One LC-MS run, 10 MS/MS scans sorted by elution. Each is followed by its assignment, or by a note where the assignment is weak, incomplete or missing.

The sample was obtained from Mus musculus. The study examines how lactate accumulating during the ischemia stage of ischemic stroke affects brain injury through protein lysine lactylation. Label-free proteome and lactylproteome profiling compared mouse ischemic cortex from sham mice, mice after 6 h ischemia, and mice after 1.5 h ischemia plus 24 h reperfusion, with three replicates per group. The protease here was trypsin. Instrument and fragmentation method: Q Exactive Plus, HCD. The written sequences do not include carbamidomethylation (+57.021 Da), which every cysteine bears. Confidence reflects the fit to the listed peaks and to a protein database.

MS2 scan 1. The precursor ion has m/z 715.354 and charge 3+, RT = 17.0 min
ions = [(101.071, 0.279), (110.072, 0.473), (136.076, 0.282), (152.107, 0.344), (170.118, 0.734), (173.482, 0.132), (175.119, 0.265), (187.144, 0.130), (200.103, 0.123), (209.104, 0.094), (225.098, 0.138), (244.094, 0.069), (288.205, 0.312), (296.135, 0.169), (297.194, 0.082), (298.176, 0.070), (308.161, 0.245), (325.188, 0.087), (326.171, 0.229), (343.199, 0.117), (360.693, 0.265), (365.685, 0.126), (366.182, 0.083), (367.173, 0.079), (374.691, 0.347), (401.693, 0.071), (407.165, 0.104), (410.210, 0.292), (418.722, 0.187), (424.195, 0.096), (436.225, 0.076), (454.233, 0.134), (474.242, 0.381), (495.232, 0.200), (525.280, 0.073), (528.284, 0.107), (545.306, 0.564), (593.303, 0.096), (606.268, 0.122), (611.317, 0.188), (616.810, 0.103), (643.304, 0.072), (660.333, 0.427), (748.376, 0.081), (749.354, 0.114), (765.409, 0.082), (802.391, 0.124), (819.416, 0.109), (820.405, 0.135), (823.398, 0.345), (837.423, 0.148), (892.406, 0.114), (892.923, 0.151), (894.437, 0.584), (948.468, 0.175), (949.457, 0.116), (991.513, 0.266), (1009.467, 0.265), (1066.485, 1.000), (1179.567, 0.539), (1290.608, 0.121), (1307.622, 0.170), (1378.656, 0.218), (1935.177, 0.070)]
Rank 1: QK[hydroxyisobutyryl]QASHAQLGDAYDQEIR
Assignment confidence: 0.90
Other contenders: n/a
Monoisotopic mass: 2143.0294 Da | Backbone bonds with an ion: 12 of 17
Peak identities: {"1066.485": "y9", "894.437": "y7", "545.306": "y4", "1179.567": "y10", "110.072": "immonium H", "660.333": "y5", "474.242": "b8-H2O²⁺", "374.691": "b6-H2O²⁺", "823.398": "y6", "288.205": "y2", "410.210": "b7-H2O²⁺", "136.076": "immonium Y", "101.071": "a1", "175.119": "y1", "1009.467": "y8", "326.171": "b2-NH3", "1378.656": "y12", "611.317": "b5-H2O", "1307.622": "y11", "296.135": "int(ASH)", "892.923": "y16-NH3²⁺", "837.423": "b7", "225.098": "int(SH)", "820.405": "b7-NH3", "454.233": "b3-NH3", "200.103": "int(QA)", "1290.608": "y11-NH3", "343.199": "b2", "749.354": "b6-NH3", "819.416": "b7-H2O", "528.284": "y4-NH3", "616.810": "b11-H2O²⁺", "424.195": "int(QASH)", "209.104": "int(HA)", "325.188": "b2-H2O", "748.376": "b6-H2O", "367.173": "int(ASHA)", "643.304": "y5-NH3", "244.094": "int(DQ)"}

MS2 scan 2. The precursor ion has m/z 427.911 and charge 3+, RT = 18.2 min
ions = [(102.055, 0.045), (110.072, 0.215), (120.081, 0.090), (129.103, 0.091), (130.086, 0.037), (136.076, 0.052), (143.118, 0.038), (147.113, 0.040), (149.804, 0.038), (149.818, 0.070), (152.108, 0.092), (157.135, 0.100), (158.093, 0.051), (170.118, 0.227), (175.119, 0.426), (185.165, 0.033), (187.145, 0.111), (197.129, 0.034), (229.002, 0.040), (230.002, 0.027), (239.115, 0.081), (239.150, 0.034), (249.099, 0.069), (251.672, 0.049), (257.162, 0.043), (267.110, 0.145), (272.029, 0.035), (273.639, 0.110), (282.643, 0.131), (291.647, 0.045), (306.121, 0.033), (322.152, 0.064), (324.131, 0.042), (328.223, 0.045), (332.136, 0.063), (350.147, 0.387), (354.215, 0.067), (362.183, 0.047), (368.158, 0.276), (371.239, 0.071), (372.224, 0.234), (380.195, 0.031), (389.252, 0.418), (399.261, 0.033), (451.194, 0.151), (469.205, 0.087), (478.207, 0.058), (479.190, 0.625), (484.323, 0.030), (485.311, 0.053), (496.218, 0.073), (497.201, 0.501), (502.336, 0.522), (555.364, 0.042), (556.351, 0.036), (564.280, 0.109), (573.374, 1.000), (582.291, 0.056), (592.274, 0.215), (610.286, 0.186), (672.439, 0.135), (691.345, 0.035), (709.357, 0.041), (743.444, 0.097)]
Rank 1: ETHEIVALK[hydroxyisobutyryl]R
Assignment confidence: 0.90
Other contenders: n/a
Monoisotopic mass: 1280.7088 Da | Backbone bonds with an ion: 7 of 9
Peak identities: {"573.374": "y4", "479.190": "b4-H2O", "502.336": "y3", "497.201": "b4", "175.119": "y1", "389.252": "y2", "350.147": "b3-H2O", "368.158": "b3", "372.224": "y2-NH3", "592.274": "b5-H2O", "110.072": "immonium H", "610.286": "b5", "267.110": "int(HE)", "672.439": "y5", "469.205": "a4", "239.115": "int(TH)", "371.239": "y2-H2O", "249.099": "int(HE-H2O)", "582.291": "a5", "485.311": "y3-NH3", "158.093": "y1-NH3", "251.672": "y3²⁺", "362.183": "int(HEI-H2O)", "102.055": "a1", "328.223": "int(LK[hydroxyisobutyryl])", "555.364": "y4-H2O", "709.357": "b6", "556.351": "y4-NH3", "691.345": "b6-H2O", "399.261": "int(ALK[hydroxyisobutyryl])", "380.195": "int(HEI)", "484.323": "y3-H2O"}

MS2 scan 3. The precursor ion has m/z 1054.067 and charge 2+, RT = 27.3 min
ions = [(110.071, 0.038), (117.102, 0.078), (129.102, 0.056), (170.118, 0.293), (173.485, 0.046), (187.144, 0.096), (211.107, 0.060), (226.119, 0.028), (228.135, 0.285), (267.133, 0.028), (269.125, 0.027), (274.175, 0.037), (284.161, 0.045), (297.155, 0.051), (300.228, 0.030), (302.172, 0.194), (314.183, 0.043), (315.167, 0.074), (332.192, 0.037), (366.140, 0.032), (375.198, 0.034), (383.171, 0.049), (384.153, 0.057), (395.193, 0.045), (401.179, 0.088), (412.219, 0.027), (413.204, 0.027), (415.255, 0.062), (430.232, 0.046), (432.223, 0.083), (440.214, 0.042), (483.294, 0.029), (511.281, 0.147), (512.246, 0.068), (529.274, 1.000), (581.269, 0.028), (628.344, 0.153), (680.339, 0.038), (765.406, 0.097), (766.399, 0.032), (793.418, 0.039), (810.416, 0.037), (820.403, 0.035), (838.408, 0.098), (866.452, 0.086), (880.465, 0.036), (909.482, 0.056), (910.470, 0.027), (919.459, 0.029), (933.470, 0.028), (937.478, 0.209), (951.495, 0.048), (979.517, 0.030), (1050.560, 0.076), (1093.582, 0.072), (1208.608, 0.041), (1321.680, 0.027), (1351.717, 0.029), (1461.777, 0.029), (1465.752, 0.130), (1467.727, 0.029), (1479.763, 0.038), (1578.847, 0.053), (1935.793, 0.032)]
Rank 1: VQSK[hydroxyisobutyryl]IGSLDNITHVPGGGNK
Assignment confidence: 0.90
Other contenders: n/a
Monoisotopic mass: 2106.1069 Da | Backbone bonds with an ion: 13 of 19
Peak identities: {"529.274": "y6", "228.135": "b2", "302.172": "int(SK[hydroxyisobutyryl])", "628.344": "y7", "511.281": "b4-H2O", "1465.752": "y15", "765.406": "y8", "866.452": "y9", "432.223": "y5", "315.167": "b3", "1093.582": "y11", "512.246": "y6-NH3", "415.255": "int(SK[hydroxyisobutyryl]I)", "211.107": "b2-NH3", "129.102": "y1-H2O", "1578.847": "b14", "297.155": "b3-H2O", "383.171": "int(PGGGN)", "430.232": "int(QSK[hydroxyisobutyryl])", "284.161": "int(SK[hydroxyisobutyryl]-H2O)", "1208.608": "y12", "110.071": "immonium H", "1479.763": "b13", "274.175": "int(SK[hydroxyisobutyryl]-CO)", "375.198": "y4", "979.517": "y10", "1461.777": "b13-H2O", "1321.680": "y13", "412.219": "int(QSK[hydroxyisobutyryl]-H2O)", "269.125": "int(PGGG)"}

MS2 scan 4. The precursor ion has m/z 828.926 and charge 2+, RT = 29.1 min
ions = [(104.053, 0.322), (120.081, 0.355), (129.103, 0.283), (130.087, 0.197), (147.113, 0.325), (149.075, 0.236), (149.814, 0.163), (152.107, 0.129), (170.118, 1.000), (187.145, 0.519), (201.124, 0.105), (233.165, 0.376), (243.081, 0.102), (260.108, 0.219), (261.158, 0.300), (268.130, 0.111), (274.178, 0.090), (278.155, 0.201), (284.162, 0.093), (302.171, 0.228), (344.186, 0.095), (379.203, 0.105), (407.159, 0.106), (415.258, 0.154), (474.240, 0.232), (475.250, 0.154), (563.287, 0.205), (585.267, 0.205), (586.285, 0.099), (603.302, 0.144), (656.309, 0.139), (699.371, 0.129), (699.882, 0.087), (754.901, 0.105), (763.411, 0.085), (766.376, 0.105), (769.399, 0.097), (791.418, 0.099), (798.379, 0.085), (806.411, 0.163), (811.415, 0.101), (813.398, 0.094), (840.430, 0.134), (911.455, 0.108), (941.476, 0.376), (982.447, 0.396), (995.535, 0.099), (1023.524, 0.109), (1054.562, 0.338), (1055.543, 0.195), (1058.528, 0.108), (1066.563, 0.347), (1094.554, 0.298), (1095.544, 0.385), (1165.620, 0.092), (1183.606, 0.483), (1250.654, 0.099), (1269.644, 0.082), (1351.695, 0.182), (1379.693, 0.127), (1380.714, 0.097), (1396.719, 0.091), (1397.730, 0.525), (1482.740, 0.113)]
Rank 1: FLSK[hydroxyisobutyryl]LSEYQDVNK
Assignment confidence: 0.90
Other contenders: n/a
Monoisotopic mass: 1655.8407 Da | Backbone bonds with an ion: 8 of 12
Peak identities: {"982.447": "y8", "1095.544": "y9", "233.165": "a2", "120.081": "immonium F", "1054.562": "b8", "147.113": "y1", "261.158": "b2", "129.103": "y1-H2O", "130.087": "y1-NH3", "475.250": "y4", "415.258": "int(LSK[hydroxyisobutyryl])", "603.302": "y5", "1379.693": "b11-NH3", "407.159": "int(YQD)", "766.376": "y6", "586.285": "y5-NH3", "1396.719": "b11"}

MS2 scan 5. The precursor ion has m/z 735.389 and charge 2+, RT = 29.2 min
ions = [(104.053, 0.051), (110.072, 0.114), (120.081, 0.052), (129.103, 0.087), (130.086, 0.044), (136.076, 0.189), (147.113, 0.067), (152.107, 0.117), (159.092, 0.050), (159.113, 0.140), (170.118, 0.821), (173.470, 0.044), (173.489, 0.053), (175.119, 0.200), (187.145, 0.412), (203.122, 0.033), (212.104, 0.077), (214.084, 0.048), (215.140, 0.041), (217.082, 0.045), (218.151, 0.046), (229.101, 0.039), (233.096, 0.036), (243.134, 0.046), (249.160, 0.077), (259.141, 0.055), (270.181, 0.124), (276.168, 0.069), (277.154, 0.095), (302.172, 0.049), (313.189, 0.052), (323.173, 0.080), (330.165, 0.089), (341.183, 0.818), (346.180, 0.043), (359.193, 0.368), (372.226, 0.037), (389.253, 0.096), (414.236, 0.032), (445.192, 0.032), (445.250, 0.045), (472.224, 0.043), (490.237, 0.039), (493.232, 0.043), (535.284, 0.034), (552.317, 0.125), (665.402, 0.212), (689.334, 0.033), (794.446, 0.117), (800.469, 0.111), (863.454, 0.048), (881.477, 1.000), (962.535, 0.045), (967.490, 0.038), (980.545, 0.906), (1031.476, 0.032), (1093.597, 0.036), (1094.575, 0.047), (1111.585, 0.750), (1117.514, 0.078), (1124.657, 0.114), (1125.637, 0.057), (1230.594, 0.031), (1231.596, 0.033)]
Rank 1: GSK[hydroxyisobutyryl]MVSEIYLTR
Assignment confidence: 0.90
Other contenders: n/a
Monoisotopic mass: 1468.7596 Da | Backbone bonds with an ion: 9 of 11
Peak identities: {"881.477": "y7", "980.545": "y8", "341.183": "b3-H2O", "1111.585": "y9", "187.145": "int(LT-CO)", "359.193": "b3", "665.402": "y5", "175.119": "y1", "136.076": "immonium Y", "552.317": "y4", "794.446": "y6", "389.253": "y3", "277.154": "int(IY)", "330.165": "int(SEI)", "249.160": "int(IY-CO)", "276.168": "y2", "259.141": "y2-NH3", "104.053": "immonium M", "302.172": "int(SK[hydroxyisobutyryl])", "243.134": "int(EI)", "217.082": "int(SE)", "962.535": "y8-H2O", "445.250": "int(K[hydroxyisobutyryl]MV)", "472.224": "b4-H2O", "346.180": "int(K[hydroxyisobutyryl]M)", "493.232": "int(SEIY)", "215.140": "int(LT)", "490.237": "b4", "372.226": "y3-NH3", "535.284": "y4-NH3"}

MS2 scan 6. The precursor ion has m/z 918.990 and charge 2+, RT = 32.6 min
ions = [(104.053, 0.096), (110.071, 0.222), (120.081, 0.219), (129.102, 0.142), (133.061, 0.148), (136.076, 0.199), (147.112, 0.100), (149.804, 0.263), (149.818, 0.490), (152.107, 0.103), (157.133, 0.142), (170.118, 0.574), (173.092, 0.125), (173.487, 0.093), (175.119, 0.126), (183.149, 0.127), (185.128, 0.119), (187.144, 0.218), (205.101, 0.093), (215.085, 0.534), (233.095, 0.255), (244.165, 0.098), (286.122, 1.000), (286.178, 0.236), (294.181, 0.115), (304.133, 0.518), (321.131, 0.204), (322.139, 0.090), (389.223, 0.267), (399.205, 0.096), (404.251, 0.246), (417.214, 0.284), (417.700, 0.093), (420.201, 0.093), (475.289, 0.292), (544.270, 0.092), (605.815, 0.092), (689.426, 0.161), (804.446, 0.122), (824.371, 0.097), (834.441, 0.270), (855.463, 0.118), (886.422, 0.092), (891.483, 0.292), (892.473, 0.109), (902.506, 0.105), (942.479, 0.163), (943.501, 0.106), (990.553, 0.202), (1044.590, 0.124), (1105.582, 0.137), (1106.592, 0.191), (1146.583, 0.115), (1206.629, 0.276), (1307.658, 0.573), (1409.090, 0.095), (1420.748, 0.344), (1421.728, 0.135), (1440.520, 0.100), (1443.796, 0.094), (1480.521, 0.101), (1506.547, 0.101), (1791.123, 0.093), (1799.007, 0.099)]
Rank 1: MTAILTTDVSDK[hydroxyisobutyryl]AGSLK
Assignment confidence: 0.90
Other contenders: n/a
Monoisotopic mass: 1835.9550 Da | Backbone bonds with an ion: 13 of 16
Peak identities: {"286.122": "b3-H2O", "1307.658": "y12", "215.085": "b2-H2O", "304.133": "b3", "1420.748": "y13", "475.289": "y5", "891.483": "y8", "417.214": "b4", "1206.629": "y11", "389.223": "a4", "233.095": "b2", "404.251": "y4", "286.178": "int(K[hydroxyisobutyryl]A)", "990.553": "y9", "689.426": "y6", "157.133": "int(AI-CO)", "129.102": "y1-H2O", "1105.582": "y10", "173.092": "int(TA)", "804.446": "y7", "185.128": "int(AI)", "147.112": "y1", "104.053": "immonium M", "399.205": "b4-H2O", "205.101": "a2"}

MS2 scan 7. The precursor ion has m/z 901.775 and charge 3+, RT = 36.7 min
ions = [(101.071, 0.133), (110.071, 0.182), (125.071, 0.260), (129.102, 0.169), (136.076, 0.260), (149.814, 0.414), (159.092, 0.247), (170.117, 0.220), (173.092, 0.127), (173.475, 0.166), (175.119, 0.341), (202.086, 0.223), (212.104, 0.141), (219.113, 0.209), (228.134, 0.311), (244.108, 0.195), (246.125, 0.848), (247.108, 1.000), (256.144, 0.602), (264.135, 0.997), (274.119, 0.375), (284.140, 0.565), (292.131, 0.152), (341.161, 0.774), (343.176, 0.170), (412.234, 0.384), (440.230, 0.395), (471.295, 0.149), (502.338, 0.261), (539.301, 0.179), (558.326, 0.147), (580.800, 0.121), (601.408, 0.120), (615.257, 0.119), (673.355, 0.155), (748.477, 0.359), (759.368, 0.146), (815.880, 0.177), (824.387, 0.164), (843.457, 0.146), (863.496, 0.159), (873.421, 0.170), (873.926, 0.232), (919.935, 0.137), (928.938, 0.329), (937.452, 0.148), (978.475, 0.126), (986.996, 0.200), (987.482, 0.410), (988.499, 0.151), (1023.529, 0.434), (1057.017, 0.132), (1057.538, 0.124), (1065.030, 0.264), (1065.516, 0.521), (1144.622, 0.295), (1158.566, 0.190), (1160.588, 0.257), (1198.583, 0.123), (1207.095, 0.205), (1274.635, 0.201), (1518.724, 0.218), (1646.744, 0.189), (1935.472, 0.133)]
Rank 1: QYPWGVVQVENENHCDFVK[hydroxyisobutyryl]LR
Assignment confidence: 0.90
Other contenders: n/a
Monoisotopic mass: 2702.2911 Da | Backbone bonds with an ion: 15 of 20
Peak identities: {"264.135": "a2", "341.161": "int(PWG)", "1023.529": "y7", "440.230": "int(PWGV)", "274.119": "b2-H2O", "748.477": "y5", "175.119": "y1", "928.938": "y14-NH3²⁺", "1065.030": "y17²⁺", "502.338": "y3", "136.076": "immonium Y", "1160.588": "y8", "159.092": "immonium W", "873.926": "y13²⁺ 13C", "1274.635": "y9", "986.996": "y15²⁺", "1646.744": "y12", "110.071": "immonium H", "539.301": "int(PWGVV)", "873.421": "y13²⁺", "343.176": "int(WGV)", "863.496": "y6", "292.131": "b2", "937.452": "y14²⁺", "759.368": "y11²⁺", "101.071": "a1", "978.475": "y15-NH3²⁺", "1057.538": "b9", "580.800": "y8²⁺", "601.408": "y4", "615.257": "b5-NH3"}

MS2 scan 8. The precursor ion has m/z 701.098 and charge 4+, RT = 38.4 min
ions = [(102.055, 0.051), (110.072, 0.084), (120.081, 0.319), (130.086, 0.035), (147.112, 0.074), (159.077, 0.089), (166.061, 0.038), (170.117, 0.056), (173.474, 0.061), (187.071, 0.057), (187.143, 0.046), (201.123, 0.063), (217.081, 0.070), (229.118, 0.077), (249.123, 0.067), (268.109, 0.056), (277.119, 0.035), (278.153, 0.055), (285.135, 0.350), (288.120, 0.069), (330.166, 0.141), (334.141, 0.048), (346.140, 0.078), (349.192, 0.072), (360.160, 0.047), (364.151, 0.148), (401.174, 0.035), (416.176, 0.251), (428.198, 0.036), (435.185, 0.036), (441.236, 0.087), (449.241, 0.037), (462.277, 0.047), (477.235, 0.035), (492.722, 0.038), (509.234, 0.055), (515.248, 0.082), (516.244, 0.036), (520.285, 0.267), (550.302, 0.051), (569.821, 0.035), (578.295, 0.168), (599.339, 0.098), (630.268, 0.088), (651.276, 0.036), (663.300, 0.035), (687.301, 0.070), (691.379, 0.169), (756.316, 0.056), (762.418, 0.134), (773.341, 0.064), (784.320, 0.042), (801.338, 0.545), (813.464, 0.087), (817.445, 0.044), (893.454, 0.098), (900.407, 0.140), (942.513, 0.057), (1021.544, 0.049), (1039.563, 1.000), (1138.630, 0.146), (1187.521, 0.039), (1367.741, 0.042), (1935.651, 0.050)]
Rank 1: FHMVDGNVTGEFTDLVPEK[hydroxyisobutyryl]HIAMK
Assignment confidence: 0.90
Other contenders: n/a
Monoisotopic mass: 2800.3564 Da | Backbone bonds with an ion: 17 of 23
Peak identities: {"1039.563": "y8", "801.338": "b7", "285.135": "b2", "120.081": "immonium F", "520.285": "y8²⁺", "416.176": "b3", "691.379": "int(PEK[hydroxyisobutyryl]HI)", "578.295": "int(PEK[hydroxyisobutyryl]H)", "364.151": "int(FTD)", "1138.630": "y9", "330.166": "int(TDL)", "900.407": "b8", "762.418": "int(PEK[hydroxyisobutyryl]HIA)", "599.339": "y5", "159.077": "int(TG)", "630.268": "b5", "813.464": "y6", "441.236": "int(PEK[hydroxyisobutyryl])", "110.072": "immonium H", "515.248": "b4", "346.140": "int(FTD-H2O)", "229.118": "int(DL)", "147.112": "y1", "349.192": "y3", "687.301": "b6", "217.081": "int(TD)", "288.120": "int(TGE)", "249.123": "b4-H2O²⁺", "773.341": "a7", "201.123": "int(VT)", "187.071": "int(GE)", "942.513": "y7", "278.153": "y2", "102.055": "immonium E", "1021.544": "y8-H2O", "334.141": "int(GEF)", "462.277": "y4", "784.320": "b7-NH3", "1187.521": "b11", "492.722": "b9-NH3²⁺", "401.174": "b7²⁺", "569.821": "y9²⁺", "130.086": "y1-NH3", "277.119": "int(EF)", "477.235": "int(FTDL)"}

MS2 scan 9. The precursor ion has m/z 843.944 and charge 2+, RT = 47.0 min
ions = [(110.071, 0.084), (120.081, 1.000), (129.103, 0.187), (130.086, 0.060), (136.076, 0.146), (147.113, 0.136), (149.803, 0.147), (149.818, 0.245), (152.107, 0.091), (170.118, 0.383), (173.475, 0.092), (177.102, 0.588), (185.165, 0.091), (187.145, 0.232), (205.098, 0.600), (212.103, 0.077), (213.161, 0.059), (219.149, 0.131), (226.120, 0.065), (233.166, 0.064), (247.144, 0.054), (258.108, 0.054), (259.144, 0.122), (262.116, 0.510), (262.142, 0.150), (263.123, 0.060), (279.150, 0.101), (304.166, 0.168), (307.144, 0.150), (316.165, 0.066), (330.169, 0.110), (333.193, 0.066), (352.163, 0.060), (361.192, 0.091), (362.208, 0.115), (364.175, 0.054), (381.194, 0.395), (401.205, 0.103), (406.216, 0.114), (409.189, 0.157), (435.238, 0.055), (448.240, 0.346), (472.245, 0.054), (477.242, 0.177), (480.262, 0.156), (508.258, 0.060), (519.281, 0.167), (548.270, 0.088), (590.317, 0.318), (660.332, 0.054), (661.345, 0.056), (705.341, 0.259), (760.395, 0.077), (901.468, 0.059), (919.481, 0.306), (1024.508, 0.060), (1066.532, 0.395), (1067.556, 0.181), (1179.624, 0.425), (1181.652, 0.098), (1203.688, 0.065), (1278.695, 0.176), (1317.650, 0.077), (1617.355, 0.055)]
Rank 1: GFGFVLFK[hydroxyisobutyryl]DAASVDK
Assignment confidence: 0.90
Other contenders: n/a
Monoisotopic mass: 1685.8665 Da | Backbone bonds with an ion: 12 of 14
Peak identities: {"120.081": "immonium F", "205.098": "b2", "177.102": "a2", "262.116": "b3", "1179.624": "y10", "381.194": "a4", "1066.532": "y9", "448.240": "y4", "590.317": "y6", "919.481": "y8", "705.341": "y7", "129.103": "y1-H2O", "1278.695": "y11", "304.166": "int(GFV)", "519.281": "y5", "409.189": "b4", "480.262": "a5", "262.142": "y2", "147.113": "y1", "219.149": "int(FV-CO)", "362.208": "int(FK[hydroxyisobutyryl])", "330.169": "int(K[hydroxyisobutyryl]D)", "401.205": "int(K[hydroxyisobutyryl]DA)", "185.165": "int(VL-CO)", "548.270": "int(FK[hydroxyisobutyryl]DA)", "352.163": "int(FGF)", "130.086": "y1-NH3", "508.258": "b5", "901.468": "y8-H2O", "213.161": "int(VL)", "247.144": "int(FV)", "472.245": "int(K[hydroxyisobutyryl]DAA)", "258.108": "int(DAA)"}

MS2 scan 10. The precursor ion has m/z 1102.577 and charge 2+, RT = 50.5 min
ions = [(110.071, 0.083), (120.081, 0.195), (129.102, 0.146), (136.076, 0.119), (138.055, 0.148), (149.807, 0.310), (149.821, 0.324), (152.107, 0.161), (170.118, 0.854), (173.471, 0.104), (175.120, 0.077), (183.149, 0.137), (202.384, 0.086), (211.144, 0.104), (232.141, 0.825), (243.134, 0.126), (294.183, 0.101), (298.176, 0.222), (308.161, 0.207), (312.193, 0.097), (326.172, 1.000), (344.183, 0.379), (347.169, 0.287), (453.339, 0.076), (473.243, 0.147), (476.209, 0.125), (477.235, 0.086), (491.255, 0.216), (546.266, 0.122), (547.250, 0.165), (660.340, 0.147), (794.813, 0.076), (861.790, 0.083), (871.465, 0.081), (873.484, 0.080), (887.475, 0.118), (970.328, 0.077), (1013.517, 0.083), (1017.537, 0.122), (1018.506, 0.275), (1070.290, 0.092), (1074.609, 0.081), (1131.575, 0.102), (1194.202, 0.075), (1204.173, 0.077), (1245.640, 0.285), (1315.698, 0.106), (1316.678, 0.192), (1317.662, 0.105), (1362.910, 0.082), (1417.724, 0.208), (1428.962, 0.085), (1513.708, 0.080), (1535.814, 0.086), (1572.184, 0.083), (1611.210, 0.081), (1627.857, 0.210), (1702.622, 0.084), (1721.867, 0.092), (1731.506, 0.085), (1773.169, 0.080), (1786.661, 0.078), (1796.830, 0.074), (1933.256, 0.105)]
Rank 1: EK[hydroxyisobutyryl]FSPLTANLMNLLAENGR
Assignment confidence: 0.35
Other contenders: anything else [0.65]
Peak identities: {"326.172": "b2-H2O", "232.141": "y2", "344.183": "b2", "298.176": "int(SPL)", "491.255": "b3", "120.081": "immonium F", "473.243": "b3-H2O", "546.266": "y5", "1315.698": "y12", "294.183": "int(PLT-H2O)", "312.193": "int(PLT)", "871.465": "b7-H2O", "175.120": "y1"}